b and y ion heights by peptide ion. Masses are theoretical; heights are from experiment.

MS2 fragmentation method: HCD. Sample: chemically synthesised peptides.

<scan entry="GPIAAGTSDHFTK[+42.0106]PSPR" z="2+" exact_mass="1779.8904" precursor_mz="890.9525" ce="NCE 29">
<peak_list>
<Peak mass="155.081" y="51" label="b2"/>
<Peak mass="268.166" y="45" label="b3"/>
<Peak mass="272.172" y="10" label="y2"/>
<Peak mass="339.203" y="59" label="b4"/>
<Peak mass="410.240" y="21" label="b5"/>
<Peak mass="456.257" y="100" label="y4"/>
<Peak mass="626.362" y="34" label="y5"/>
<Peak mass="657.826" y="11" label="y11^2+"/>
<Peak mass="686.336" y="49" label="y12^2+"/>
<Peak mass="721.855" y="44" label="y13^2+"/>
<Peak mass="727.410" y="51" label="y6"/>
<Peak mass="757.373" y="83" label="y14^2+"/>
<Peak mass="770.368" y="11" label="b9"/>
<Peak mass="874.478" y="49" label="y7"/>
<Peak mass="907.427" y="13" label="b10"/>
<Peak mass="1011.537" y="51" label="y8"/>
<Peak mass="1126.564" y="13" label="y9"/>
<Peak mass="1213.596" y="34" label="y10"/>
<Peak mass="1314.644" y="13" label="y11"/>
<Peak mass="1325.648" y="20" label="b13"/>
<Peak mass="1371.665" y="82" label="y12"/>
<Peak mass="1442.702" y="41" label="y13"/>
</peak_list>
</scan>

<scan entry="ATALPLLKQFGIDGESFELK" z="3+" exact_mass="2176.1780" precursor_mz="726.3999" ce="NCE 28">
<peak_list>
<Peak mass="147.113" y="2" label="y1"/>
<Peak mass="173.092" y="5" label="b2"/>
<Peak mass="244.129" y="12" label="b3"/>
<Peak mass="260.197" y="4" label="y2"/>
<Peak mass="357.213" y="10" label="b4"/>
<Peak mass="389.239" y="1" label="y3"/>
<Peak mass="536.308" y="2" label="y4"/>
<Peak mass="567.350" y="1" label="b6"/>
<Peak mass="623.340" y="5" label="y5"/>
<Peak mass="749.383" y="6" label="y13^2+"/>
<Peak mass="752.383" y="1" label="y6"/>
<Peak mass="805.925" y="5" label="y14^2+"/>
<Peak mass="809.404" y="11" label="y7"/>
<Peak mass="862.467" y="3" label="y15^2+"/>
<Peak mass="910.993" y="100" label="y16^2+"/>
<Peak mass="924.431" y="15" label="y8"/>
<Peak mass="936.588" y="2" label="b9"/>
<Peak mass="967.535" y="6" label="y17^2+"/>
<Peak mass="1003.054" y="9" label="y18^2+"/>
<Peak mass="1037.515" y="2" label="y9"/>
<Peak mass="1094.536" y="8" label="y10"/>
<Peak mass="1140.678" y="2" label="b11"/>
<Peak mass="1241.605" y="5" label="y11"/>
<Peak mass="1369.663" y="3" label="y12"/>
<Peak mass="1497.758" y="1" label="y13"/>
</peak_list>
</scan>

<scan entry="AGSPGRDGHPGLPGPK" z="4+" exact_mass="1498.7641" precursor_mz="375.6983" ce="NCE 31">
<peak_list>
<Peak mass="129.066" y="14" label="b2"/>
<Peak mass="147.113" y="9" label="y1"/>
<Peak mass="199.624" y="2" label="y4^2+"/>
<Peak mass="216.098" y="3" label="b3"/>
<Peak mass="244.166" y="23" label="y2"/>
<Peak mass="301.187" y="17" label="y3"/>
<Peak mass="333.203" y="100" label="y7^2+"/>
<Peak mass="398.240" y="86" label="y4"/>
<Peak mass="428.898" y="37" label="y13^3+"/>
<Peak mass="430.243" y="8" label="y9^2+"/>
<Peak mass="457.909" y="9" label="y14^3+"/>
<Peak mass="476.916" y="15" label="y15^3+"/>
<Peak mass="495.231" y="6" label="b11^2+"/>
<Peak mass="511.324" y="9" label="y5"/>
<Peak mass="551.773" y="3" label="b12^2+"/>
<Peak mass="568.345" y="45" label="y6"/>
<Peak mass="594.318" y="9" label="y12^2+"/>
<Peak mass="642.844" y="32" label="y13^2+"/>
<Peak mass="665.398" y="73" label="y7"/>
</peak_list>
</scan>

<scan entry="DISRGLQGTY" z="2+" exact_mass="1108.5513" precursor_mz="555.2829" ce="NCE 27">
<peak_list>
<Peak mass="182.081" y="100" label="y1"/>
<Peak mass="229.118" y="19" label="b2"/>
<Peak mass="283.129" y="27" label="y2"/>
<Peak mass="316.150" y="2" label="b3"/>
<Peak mass="340.150" y="10" label="y3"/>
<Peak mass="385.711" y="7" label="b7^2+"/>
<Peak mass="414.222" y="7" label="b8^2+"/>
<Peak mass="464.746" y="10" label="b9^2+"/>
<Peak mass="468.209" y="6" label="y4"/>
<Peak mass="472.251" y="9" label="b4"/>
<Peak mass="529.273" y="6" label="b5"/>
<Peak mass="642.357" y="45" label="b6"/>
<Peak mass="770.416" y="96" label="b7"/>
<Peak mass="794.416" y="5" label="y7"/>
<Peak mass="827.437" y="47" label="b8"/>
<Peak mass="881.448" y="53" label="y8"/>
<Peak mass="928.485" y="58" label="b9"/>
</peak_list>
</scan>

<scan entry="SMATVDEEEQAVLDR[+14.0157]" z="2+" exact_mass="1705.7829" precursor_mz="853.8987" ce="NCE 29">
<peak_list>
<Peak mass="189.135" y="13" label="y1"/>
<Peak mass="219.080" y="25" label="b2"/>
<Peak mass="290.117" y="13" label="b3"/>
<Peak mass="304.162" y="4" label="y2"/>
<Peak mass="391.165" y="20" label="b4"/>
<Peak mass="417.246" y="25" label="y3"/>
<Peak mass="516.314" y="11" label="y4"/>
<Peak mass="587.351" y="14" label="y5"/>
<Peak mass="715.410" y="14" label="y6"/>
<Peak mass="844.452" y="22" label="y7"/>
<Peak mass="973.495" y="22" label="y8"/>
<Peak mass="1102.537" y="26" label="y9"/>
<Peak mass="1217.564" y="100" label="y10"/>
<Peak mass="1316.633" y="29" label="y11"/>
<Peak mass="1417.681" y="20" label="y12"/>
<Peak mass="1488.718" y="4" label="y13"/>
</peak_list>
</scan>

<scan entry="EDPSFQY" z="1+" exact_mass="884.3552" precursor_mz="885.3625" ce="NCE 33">
<peak_list>
<Peak mass="182.081" y="15" label="y1"/>
<Peak mass="245.077" y="42" label="b2"/>
<Peak mass="310.140" y="61" label="y2"/>
<Peak mass="342.130" y="6" label="b3"/>
<Peak mass="429.162" y="26" label="b4"/>
<Peak mass="457.208" y="22" label="y3"/>
<Peak mass="544.240" y="8" label="y4"/>
<Peak mass="576.230" y="29" label="b5"/>
<Peak mass="641.293" y="100" label="y5"/>
<Peak mass="704.289" y="30" label="b6"/>
</peak_list>
</scan>

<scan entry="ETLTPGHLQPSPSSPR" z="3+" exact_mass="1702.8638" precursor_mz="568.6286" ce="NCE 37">
<peak_list>
<Peak mass="175.119" y="2" label="y1"/>
<Peak mass="231.098" y="10" label="b2"/>
<Peak mass="272.148" y="5" label="y5^2+"/>
<Peak mass="359.204" y="2" label="y3"/>
<Peak mass="428.220" y="2" label="y8^2+"/>
<Peak mass="446.236" y="5" label="y4"/>
<Peak mass="543.289" y="43" label="y5"/>
<Peak mass="553.291" y="11" label="y10^2+"/>
<Peak mass="581.802" y="2" label="y11^2+"/>
<Peak mass="630.321" y="35" label="y6"/>
<Peak mass="680.852" y="7" label="y13^2+"/>
<Peak mass="727.373" y="100" label="y7"/>
<Peak mass="855.432" y="32" label="y8"/>
<Peak mass="968.516" y="27" label="y9"/>
<Peak mass="1105.575" y="2" label="y10"/>
<Peak mass="1162.596" y="3" label="y11"/>
<Peak mass="1259.649" y="2" label="y12"/>
</peak_list>
</scan>

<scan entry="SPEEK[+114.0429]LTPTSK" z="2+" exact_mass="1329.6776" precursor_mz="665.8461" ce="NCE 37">
<peak_list>
<Peak mass="147.113" y="32" label="y1"/>
<Peak mass="185.092" y="29" label="b2"/>
<Peak mass="234.145" y="45" label="y2"/>
<Peak mass="314.135" y="23" label="b3"/>
<Peak mass="335.193" y="17" label="y3"/>
<Peak mass="432.245" y="100" label="y4"/>
<Peak mass="443.177" y="12" label="b4"/>
<Peak mass="533.293" y="39" label="y5"/>
<Peak mass="622.330" y="25" label="y10^2+"/>
<Peak mass="646.377" y="22" label="y6"/>
<Peak mass="685.315" y="10" label="b5"/>
<Peak mass="798.399" y="8" label="b6"/>
<Peak mass="888.515" y="17" label="y7"/>
<Peak mass="899.447" y="9" label="b7"/>
<Peak mass="1017.557" y="21" label="y8"/>
<Peak mass="1146.600" y="17" label="y9"/>
</peak_list>
</scan>

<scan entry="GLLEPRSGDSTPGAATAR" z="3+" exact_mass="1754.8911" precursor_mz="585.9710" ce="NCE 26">
<peak_list>
<Peak mass="171.113" y="9" label="b2"/>
<Peak mass="284.197" y="12" label="b3"/>
<Peak mass="322.180" y="100" label="y7^2+"/>
<Peak mass="347.204" y="1" label="y3"/>
<Peak mass="372.704" y="3" label="y8^2+"/>
<Peak mass="413.239" y="7" label="b4"/>
<Peak mass="418.241" y="6" label="y4"/>
<Peak mass="489.278" y="6" label="y5"/>
<Peak mass="546.299" y="18" label="y6"/>
<Peak mass="557.280" y="4" label="b11^2+"/>
<Peak mass="643.352" y="69" label="y7"/>
<Peak mass="672.337" y="54" label="y14^2+"/>
<Peak mass="736.858" y="29" label="y15^2+"/>
<Peak mass="793.400" y="43" label="y16^2+"/>
<Peak mass="831.432" y="3" label="y9"/>
<Peak mass="925.474" y="5" label="b9"/>
<Peak mass="1012.506" y="6" label="b10"/>
<Peak mass="1113.553" y="32" label="b11"/>
</peak_list>
</scan>